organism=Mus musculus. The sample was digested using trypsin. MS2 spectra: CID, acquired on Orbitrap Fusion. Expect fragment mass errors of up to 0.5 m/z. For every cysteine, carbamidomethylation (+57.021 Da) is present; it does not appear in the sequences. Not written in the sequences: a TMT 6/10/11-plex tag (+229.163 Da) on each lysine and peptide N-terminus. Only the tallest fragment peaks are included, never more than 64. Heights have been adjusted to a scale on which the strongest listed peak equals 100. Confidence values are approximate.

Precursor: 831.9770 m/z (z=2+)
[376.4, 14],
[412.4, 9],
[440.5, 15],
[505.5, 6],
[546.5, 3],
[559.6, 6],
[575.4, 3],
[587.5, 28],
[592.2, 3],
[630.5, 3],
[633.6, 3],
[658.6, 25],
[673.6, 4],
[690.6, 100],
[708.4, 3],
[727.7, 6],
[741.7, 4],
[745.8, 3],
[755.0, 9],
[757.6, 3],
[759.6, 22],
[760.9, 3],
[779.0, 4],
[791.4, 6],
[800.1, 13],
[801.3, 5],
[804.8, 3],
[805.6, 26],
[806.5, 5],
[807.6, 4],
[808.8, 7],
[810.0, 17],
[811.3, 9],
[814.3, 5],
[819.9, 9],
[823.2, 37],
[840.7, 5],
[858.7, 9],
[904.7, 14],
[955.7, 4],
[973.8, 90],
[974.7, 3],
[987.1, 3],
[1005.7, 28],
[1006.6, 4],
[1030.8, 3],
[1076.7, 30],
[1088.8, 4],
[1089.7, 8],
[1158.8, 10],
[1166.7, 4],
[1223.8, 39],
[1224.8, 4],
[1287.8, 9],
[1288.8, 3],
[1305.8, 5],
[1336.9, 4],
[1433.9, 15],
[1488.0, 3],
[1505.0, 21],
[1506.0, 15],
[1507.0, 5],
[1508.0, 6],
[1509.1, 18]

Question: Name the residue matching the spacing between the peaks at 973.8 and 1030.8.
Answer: The difference is 57.0, which corresponds to glycine (G), residue mass 57.0.

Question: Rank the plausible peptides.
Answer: PIFATVDGQEK
Match confidence: 99%

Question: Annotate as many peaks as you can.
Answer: 376.4 [y1]; 412.4 [a2]; 440.5 [b2]; 505.5 [y2]; 559.6 [a3]; 587.5 [b3]; 630.5 [a4]; 633.6 [y3]; 658.6 [b4]; 673.6 [y4-NH3]; 690.6 [y4]; 741.7 [b5-H2O]; 759.6 [b5]; 805.6 [y5]; 806.5 [y5 isotope]; 823.2 [precursor-H2O 2+]; 840.7 [b6-H2O]; 858.7 [b6]; 904.7 [y6]; 955.7 [b7-H2O]; 973.8 [b7]; 974.7 [b7 isotope]; 1005.7 [y7]; 1006.6 [y7 isotope]; 1030.8 [b8]; 1076.7 [y8]; 1158.8 [b9]; 1223.8 [y9]; 1224.8 [y9 isotope]; 1287.8 [b10]; 1288.8 [b10 isotope]; 1336.9 [y10]

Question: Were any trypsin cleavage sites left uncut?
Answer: No missed sites.

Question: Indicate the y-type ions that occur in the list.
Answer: y1, y2, y3, y4, y5, y6, y7, y8, y9 and y10.

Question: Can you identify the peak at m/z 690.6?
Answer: The ion y4 accounts for m/z 690.6: the last 4 residues (GQEK), charge 1+.

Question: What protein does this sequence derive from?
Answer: Mitochondrial-processing peptidase subunit alpha (Pmpca, Q9DC61), residues 53 to 63.